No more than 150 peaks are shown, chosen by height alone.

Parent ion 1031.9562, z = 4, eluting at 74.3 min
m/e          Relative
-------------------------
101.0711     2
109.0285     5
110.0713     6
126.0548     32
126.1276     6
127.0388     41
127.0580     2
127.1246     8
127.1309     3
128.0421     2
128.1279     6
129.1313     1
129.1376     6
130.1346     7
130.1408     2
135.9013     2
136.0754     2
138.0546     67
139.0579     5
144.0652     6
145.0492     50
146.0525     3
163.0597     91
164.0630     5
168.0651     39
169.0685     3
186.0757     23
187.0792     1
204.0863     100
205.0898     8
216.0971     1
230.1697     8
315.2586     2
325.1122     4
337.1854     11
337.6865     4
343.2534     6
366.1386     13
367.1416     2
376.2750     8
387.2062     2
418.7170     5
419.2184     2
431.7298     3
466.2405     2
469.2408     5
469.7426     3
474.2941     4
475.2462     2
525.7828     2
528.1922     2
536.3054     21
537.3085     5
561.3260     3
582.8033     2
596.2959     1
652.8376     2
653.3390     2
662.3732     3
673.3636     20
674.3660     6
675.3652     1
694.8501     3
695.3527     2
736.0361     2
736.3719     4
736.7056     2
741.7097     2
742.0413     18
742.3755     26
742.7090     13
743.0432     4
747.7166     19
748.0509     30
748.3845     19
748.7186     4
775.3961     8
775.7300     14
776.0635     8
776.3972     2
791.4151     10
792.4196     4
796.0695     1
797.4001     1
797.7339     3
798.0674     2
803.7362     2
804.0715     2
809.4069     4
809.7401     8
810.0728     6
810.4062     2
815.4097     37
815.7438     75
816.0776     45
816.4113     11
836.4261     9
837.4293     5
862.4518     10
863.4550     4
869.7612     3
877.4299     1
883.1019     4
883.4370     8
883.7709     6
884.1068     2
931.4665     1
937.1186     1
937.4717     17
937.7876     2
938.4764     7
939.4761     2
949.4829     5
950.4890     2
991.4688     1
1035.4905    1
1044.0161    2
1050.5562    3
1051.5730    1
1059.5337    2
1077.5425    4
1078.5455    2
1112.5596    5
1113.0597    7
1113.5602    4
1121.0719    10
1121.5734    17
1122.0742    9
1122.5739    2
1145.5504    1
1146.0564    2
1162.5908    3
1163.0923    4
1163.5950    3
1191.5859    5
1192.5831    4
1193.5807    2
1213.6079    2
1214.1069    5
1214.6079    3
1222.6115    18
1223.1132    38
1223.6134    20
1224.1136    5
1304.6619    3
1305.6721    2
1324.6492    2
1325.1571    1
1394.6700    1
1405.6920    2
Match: [TMT6plex]-LMSTEASQNITYHC[Carbamidomethyl]K[TMT6plex], glycosylated (about 1882 Da of glycan, composition uncertain), taking the precursor as the M+2 isotope peak - 90%
Measured neutral mass: 4123.796 Da
Identified fragments: 101.0711 Imm-Q, 110.0713 Imm-H, 126.1276 reporter ion, 127.1246 reporter ion, 127.1309 reporter ion, 128.1279 reporter ion, 129.1313 reporter ion, 129.1376 reporter ion, 130.1346 reporter ion, 130.1408 reporter ion, 136.0754 Imm-Y, 138.0546 ox HexNAc fragment, 139.0579 ox HexNAc fragment isotope, 144.0652 ox HexNAc fragment, 168.0651 ox HexNAc-2H2O, 169.0685 ox HexNAc-2H2O isotope, 186.0757 ox HexNAc-H2O, 187.0792 ox HexNAc-H2O isotope, 204.0863 ox HexNAc, 205.0898 ox HexNAc isotope, 216.0971 internal SQ, 230.1697 intact tag, 315.2586 a1, 337.1854 y3(2+), 337.6865 y3(2+) isotope, 343.2534 b1, 366.1386 ox HexHexNAc, 367.1416 ox HexHexNAc isotope, 376.2750 y1, 418.7170 y4(2+), 419.2184 y4(2+) isotope, 469.2408 y5(2+), 469.7426 y5(2+) isotope, 474.2941 b2, 525.7828 y6(2+), 528.1922 ox Hex2HexNAc, 536.3054 y2, 537.3085 y2 isotope, 561.3260 b3, 582.8033 y7(2+), 662.3732 b4, 673.3636 y3, 674.3660 y3 isotope, 675.3652 y3 2nd isotope, 747.7166 Y0(3+), 748.0509 Y0(3+) isotope, 748.3845 Y0(3+) 2nd isotope, 748.7186 Y0(3+) 3rd isotope, 791.4151 b5, 792.4196 b5 isotope, 815.4097 Y1(3+), 815.7438 Y1(3+) isotope, 816.0776 Y1(3+) 2nd isotope, 816.4113 Y1(3+) 3rd isotope, 836.4261 y4, 837.4293 y4 isotope, 862.4518 b6, 863.4550 b6 isotope, 883.1019 Y2(3+), 883.4370 Y2(3+) isotope, 883.7709 Y2(3+) 2nd isotope, 884.1068 Y2(3+) 3rd isotope, 931.4665 b7-H2O, 937.1186 Y3(3+), 937.4717 y5, 938.4764 y5 isotope, 939.4761 y5 2nd isotope, 949.4829 b7, 950.4890 b7 isotope, 1050.5562 y6, 1059.5337 b8-H2O, 1077.5425 b8, 1078.5455 b8 isotope, 1121.0719 Y0(2+), 1121.5734 Y0(2+) isotope, 1122.0742 Y0(2+) 2nd isotope, 1122.5739 Y0(2+) 3rd isotope, 1163.5950 a9, 1191.5859 b9, 1192.5831 b9 isotope, 1193.5807 b9 2nd isotope, 1222.6115 Y1(2+), 1223.1132 Y1(2+) isotope, 1223.6134 Y1(2+) 2nd isotope, 1224.1136 Y1(2+) 3rd isotope, 1304.6619 b10, 1305.6721 b10 isotope

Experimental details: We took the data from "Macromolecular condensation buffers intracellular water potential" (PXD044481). The analysed material came from Mus musculus. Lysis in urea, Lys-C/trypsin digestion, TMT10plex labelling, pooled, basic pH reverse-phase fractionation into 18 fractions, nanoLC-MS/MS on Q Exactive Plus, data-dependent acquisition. Experimental condition: material: primary lung fibroblasts; tmt channels: control, hypoosmotic, hyperosmotic, low temperature, high temperature (duplicates) mixed in one run. Peptides were produced with trypsin as the protease. Fragmentation was done with HCD.